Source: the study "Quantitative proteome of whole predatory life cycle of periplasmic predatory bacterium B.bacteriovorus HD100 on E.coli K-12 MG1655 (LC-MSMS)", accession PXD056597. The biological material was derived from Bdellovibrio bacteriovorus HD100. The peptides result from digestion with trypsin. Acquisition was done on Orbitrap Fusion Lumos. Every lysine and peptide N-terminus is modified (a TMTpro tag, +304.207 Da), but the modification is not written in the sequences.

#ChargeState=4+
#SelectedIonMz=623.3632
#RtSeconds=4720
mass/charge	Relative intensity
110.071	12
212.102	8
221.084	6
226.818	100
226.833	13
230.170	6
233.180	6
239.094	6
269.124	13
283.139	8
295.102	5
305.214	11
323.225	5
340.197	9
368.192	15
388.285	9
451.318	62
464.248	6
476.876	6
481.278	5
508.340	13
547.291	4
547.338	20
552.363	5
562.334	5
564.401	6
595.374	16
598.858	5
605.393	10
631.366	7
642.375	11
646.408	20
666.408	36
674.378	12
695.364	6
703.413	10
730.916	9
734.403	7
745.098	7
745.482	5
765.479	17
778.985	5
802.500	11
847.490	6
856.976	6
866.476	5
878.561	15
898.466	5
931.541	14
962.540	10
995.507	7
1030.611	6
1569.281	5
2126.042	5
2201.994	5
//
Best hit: IEVVGEVISDKM[Oxidation]DK, secure
PTMs: oxidation on M12
Formula: C91[13C]21H191N19[15N]6O34S
Theoretical neutral mass: 2489.4233 Da
Explained intensity: 29%
Observed mass: 2489.424 Da
Order taken from the database: I1-E2, S9-D13
Annotated peaks: 451.32 is y1, 646.41 is b3, 547.34 is b2, 931.54 is b6, 674.38 is y6(2+), 642.38 is y6-64(2+), 305.21 is tag ion, 802.50 is b5, 730.92 is y7(2+), 1030.61 is b7, 695.36 is y3-18, 745.48 is b4